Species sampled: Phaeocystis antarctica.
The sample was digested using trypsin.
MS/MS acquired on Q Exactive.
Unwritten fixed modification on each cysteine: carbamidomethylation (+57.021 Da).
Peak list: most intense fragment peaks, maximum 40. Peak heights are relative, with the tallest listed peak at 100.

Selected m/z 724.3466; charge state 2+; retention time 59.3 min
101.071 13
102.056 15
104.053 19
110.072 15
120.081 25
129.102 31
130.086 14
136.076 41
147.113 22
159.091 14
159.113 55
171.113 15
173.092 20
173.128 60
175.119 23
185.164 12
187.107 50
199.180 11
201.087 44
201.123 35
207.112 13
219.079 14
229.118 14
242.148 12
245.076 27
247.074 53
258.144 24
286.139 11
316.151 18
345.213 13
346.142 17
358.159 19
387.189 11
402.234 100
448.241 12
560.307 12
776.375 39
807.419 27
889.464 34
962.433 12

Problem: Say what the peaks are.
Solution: y1 +K = 147.11; y4 +PGT = 402.23; y8 = 962.43; b2 +SV = 187.11; b3 +A = 258.14; b4 +E = 387.19; y1-H2O = 129.10; y1-NH3 = 130.09; a2 = 159.11; immonium E = 102.06; immonium W = 159.09

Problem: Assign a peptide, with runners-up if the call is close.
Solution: SVAEVDWCVPGTK, 99%

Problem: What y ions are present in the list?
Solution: y1, y4 and y8.